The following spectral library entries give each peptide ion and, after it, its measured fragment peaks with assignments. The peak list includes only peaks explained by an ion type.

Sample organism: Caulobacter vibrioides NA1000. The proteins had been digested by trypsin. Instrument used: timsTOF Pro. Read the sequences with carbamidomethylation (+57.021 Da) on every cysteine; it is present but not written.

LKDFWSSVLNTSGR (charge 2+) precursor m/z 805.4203
357.214	5	b3
504.284	7	b4
534.255	6	y5
647.346	3	y6
662.370	8	a5
690.361	4	b5
746.416	3	y7
833.441	10	y8
920.474	17	y9
963.498	5	b8
1106.558	11	y10
1368.658	5	y12
1496.745	5	y13
1609.837	100	precursor
Match confidence: very strong, 99%